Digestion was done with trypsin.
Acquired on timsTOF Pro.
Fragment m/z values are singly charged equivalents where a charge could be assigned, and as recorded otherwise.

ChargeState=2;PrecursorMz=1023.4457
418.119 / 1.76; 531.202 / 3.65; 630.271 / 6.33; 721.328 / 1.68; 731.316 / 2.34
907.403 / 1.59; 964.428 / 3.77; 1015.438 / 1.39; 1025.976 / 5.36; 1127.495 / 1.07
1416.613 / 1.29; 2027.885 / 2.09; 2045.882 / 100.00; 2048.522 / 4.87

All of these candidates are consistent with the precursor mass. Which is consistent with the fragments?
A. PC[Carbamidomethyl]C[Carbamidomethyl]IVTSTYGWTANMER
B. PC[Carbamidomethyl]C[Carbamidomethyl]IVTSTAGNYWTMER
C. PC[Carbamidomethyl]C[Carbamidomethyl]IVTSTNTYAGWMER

A, which is PC[Carbamidomethyl]C[Carbamidomethyl]IVTSTYGWTANMER. The b and y ions that match come to 9 for A, 6 for B and 6 for C.

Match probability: 99%
Assigned peaks:
b3 418.119
b4 531.202
b5 630.271
y6 721.328
b6 731.316
y7 907.403
y8 964.428
y9 1127.495
y12 1416.613
parent 2045.882